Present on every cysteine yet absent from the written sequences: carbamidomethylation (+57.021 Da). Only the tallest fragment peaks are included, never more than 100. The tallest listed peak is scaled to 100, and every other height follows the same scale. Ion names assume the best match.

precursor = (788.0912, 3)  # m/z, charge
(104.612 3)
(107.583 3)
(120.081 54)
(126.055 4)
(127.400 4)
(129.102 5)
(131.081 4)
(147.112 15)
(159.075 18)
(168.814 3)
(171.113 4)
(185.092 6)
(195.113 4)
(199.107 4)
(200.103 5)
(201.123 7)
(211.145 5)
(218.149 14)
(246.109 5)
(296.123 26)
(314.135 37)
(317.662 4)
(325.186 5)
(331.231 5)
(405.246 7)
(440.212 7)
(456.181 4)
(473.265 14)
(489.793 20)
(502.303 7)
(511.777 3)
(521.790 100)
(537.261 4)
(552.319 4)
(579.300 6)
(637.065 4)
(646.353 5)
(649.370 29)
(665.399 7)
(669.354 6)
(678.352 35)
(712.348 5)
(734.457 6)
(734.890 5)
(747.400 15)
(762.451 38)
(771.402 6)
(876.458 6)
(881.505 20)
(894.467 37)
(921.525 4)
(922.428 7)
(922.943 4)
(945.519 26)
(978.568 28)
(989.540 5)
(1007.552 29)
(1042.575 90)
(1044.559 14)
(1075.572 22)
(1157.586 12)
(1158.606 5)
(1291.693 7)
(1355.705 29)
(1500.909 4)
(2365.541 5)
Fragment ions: 147.11 y1 +K | 218.15 y2 +A | 331.23 y3 +L | 945.52 y8 | 473.27 y8²⁺ | 1042.58 y9 +P | 521.79 y9²⁺ | 1157.59 y10 +D | 579.30 y10²⁺ | 1355.71 y12 +PT | 678.35 y12²⁺ | 734.89 y13²⁺ +L | 159.08 b2 +TG | 246.11 b3 +S | 440.21 b5 +PP | 537.26 b6 +P | 747.40 b8 +PL | 894.47 b9 +F | 1007.55 b10 +L | 129.10 y1-H2O | 201.12 y2-NH3 | 978.57 y9-CH4SO | 489.79 y9-CH4SO²⁺ | 1291.69 y12-CH4SO | 646.35 y12-CH4SO²⁺ | 669.35 y12-H2O²⁺ | 876.46 b9-H2O | 989.54 b10-H2O | 131.08 a2 | 171.11 internal PT-CO | 185.09 internal SP | 195.11 internal PP | 199.11 internal PT | 211.15 internal PL | 296.12 internal PTD-H2O | 314.14 internal PTD | 405.25 internal PPPL | 502.30 internal PPPPL | 552.32 internal PPPLF | 649.37 internal PPPPLF | 665.40 internal PPPLFL | 712.35 internal PPM[Oxidation]AWL | 120.08 immonium F
ID: TGSPPPPLFLPTDPPM[Oxidation]AWLLAK
Confidence: 99%
Molecular formula: C113H172N24O29S; Precursor error: +3.2 ppm; Matched intensity: 81%; Backbone bonds with an ion: 13 of 21; Protein's organism: Homo sapiens

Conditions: Source organism: Homo sapiens. The protein sample was treated with trypsin for digestion. Note that fragmentation was by HCD.